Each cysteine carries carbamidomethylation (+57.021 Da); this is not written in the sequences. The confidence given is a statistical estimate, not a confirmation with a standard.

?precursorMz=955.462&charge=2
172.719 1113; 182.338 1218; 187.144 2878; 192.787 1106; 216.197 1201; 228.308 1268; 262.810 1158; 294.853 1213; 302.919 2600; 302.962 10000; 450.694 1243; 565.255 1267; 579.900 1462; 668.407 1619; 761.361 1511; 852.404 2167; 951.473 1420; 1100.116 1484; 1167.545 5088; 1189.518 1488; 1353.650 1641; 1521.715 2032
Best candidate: TISSPAWSEVSSLSDSTR - good
Mods: none
Calculated mass: 1908.9065 Da
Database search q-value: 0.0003
Taxon: Homo sapiens
Precursor neutral mass: 1908.909 Da
Order taken from the database: T1-S4, P5-W7, S8-E9, S11-L13, S14-R18
Peak identities:
y11+	1167.545
a2+	187.144
y8+	852.404
y14+	1521.715
y14++	761.361
y9+	951.473
y5+	565.255

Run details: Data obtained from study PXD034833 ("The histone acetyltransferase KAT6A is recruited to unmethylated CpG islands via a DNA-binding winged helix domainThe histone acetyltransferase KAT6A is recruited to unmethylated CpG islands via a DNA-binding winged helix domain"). Sampled organism(s): Homo sapiens. Experimental condition: strain: HEK293; material: cells; extract: FLAG immunoprecipitation. The peptides result from digestion with trypsin. Instrument: Q Exactive HF, HCD.